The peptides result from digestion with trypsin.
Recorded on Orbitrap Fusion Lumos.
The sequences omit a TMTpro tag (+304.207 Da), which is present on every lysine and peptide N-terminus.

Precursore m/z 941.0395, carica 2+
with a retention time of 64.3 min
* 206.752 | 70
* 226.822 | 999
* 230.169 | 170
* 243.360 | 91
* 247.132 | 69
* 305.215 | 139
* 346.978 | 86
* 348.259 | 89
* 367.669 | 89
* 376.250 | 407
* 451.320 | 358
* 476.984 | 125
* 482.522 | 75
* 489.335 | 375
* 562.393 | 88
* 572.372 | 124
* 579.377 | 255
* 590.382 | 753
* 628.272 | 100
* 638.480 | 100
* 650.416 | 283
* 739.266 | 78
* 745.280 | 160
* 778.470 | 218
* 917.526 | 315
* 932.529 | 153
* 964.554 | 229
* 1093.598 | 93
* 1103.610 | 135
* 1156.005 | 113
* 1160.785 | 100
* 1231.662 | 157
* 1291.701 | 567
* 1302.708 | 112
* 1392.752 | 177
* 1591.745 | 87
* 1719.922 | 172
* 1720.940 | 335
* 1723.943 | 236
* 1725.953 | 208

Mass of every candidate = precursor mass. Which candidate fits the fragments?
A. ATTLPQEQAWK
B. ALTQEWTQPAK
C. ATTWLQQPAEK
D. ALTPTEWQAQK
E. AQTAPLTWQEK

D - ALTPTEWQAQK.

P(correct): 0.99
Ions assigned:
* 590.38 = b3
* 1291.70 = y8
* 376.25 = b1
* 489.34 = b2
* 451.32 = y1
* 917.53 = b6
* 650.42 = y3
* 579.38 = y2
* 964.55 = y5
* 778.47 = y4
* 1392.75 = y9
* 1231.66 = b8
* 932.53 = precursor-17^2+
* 305.22 = whole tag
* 1103.61 = b7
* 572.37 = b3-18
* 1302.71 = b9
* 1093.60 = y6
* 348.26 = a1
* 562.39 = a3